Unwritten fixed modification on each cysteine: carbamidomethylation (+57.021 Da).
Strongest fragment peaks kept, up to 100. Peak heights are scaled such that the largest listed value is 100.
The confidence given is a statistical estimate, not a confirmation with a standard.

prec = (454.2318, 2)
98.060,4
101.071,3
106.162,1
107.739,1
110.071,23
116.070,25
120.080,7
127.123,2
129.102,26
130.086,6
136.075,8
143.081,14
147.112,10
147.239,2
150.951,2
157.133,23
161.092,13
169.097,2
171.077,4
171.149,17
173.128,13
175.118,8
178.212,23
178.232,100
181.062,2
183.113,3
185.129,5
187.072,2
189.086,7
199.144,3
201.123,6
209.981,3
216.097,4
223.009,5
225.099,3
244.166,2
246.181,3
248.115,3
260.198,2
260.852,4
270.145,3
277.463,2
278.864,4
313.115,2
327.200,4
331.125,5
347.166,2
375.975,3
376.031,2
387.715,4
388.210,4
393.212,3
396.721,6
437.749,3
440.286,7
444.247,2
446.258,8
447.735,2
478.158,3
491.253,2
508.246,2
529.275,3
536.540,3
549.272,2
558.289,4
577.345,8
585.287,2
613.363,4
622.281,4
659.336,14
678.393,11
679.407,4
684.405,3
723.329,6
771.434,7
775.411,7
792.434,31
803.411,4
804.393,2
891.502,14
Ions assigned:
147.112,y_1
246.181,y_2
393.212,y_3
508.246,y_4
622.281,y_5
723.329,y_6
185.129,b_2
129.102,y_1-H2O
130.086,y_1-NH3
444.247,y_4-CH4SO
558.289,y_5-CH4SO
659.336,y_6-CH4SO
157.133,a_2
Interpretation: ALTNDM[Oxidation]VK (prob. 90%)
Formula: C37H66N10O14S
Monoisotopic mass: 906.4481 Da
Matched intensity: 18%
Bond coverage: 6 of 7
Observed mass: 906.449 Da

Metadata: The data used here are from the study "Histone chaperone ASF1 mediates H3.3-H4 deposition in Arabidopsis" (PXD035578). The origin of the sample is Arabidopsis thaliana. Sample conditions: strain: Col-0; method: IP-MS, 140 min gradient, Orbitrap. The proteins underwent trypsin digestion. Frag. method: HCD.